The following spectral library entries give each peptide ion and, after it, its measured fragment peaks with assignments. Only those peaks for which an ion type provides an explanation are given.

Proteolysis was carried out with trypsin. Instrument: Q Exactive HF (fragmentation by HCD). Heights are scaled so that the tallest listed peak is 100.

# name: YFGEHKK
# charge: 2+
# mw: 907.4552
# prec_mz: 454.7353
idx,Peak m/z,Int.,ion
1,136.076,100,immonium Y
2,283.144,43,a2
3,598.331,36,y5
4,120.081,26,immonium F
5,745.400,19,y6
6,266.161,12,internal HK
7,110.072,11,immonium H
8,129.103,10,y1-H2O
9,452.226,10,internal GEHK
10,324.130,9,internal GEH
11,412.267,8,y3
12,147.113,7,y1
13,275.208,5,y2
14,311.139,5,b2
15,130.086,4,y1-NH3
16,471.200,4,internal FGEH
17,306.119,3,internal GEH-H2O
18,580.321,3,y5-H2O
19,373.204,1,y6++
20,267.109,1,internal EH
$$$$
Match probability: 99%

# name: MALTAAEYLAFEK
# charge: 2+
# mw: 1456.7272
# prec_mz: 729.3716
idx,Peak m/z,Int.,ion
1,203.085,100,b2
2,136.076,94,immonium Y
3,175.090,65,a2
4,120.081,62,immonium F
5,104.053,59,immonium M
6,147.113,56,y1
7,129.102,39,y1-H2O
8,130.087,35,y1-NH3
9,258.145,35,y2-H2O
10,1041.522,30,y9
11,494.260,30,y4
12,970.481,29,y8
13,1142.572,27,y10
14,899.451,23,y7
15,770.408,20,y6
16,423.223,20,y3
17,268.165,11,internal ALT-H2O
18,316.170,10,b3
19,102.055,9,immonium E
20,276.156,9,y2
21,607.345,7,y5
22,286.177,5,internal ALT
$$$$
Match probability: 99%

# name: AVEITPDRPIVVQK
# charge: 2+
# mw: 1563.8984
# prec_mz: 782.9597
idx,Peak m/z,Int.,ion
1,300.155,100,b3
2,171.113,87,b2
3,143.118,67,a2
4,147.113,65,y1
5,1051.628,65,y9
6,258.145,61,y2-NH3
7,129.102,58,y1-H2O
8,130.087,42,y1-NH3
9,257.161,40,y2-H2O
10,101.071,34,immonium Q
11,1152.673,31,y10
12,275.171,30,y2
13,1290.745,16,b12
14,374.240,10,y3
15,413.239,8,b4
16,514.288,7,b5
$$$$
Match probability: 99%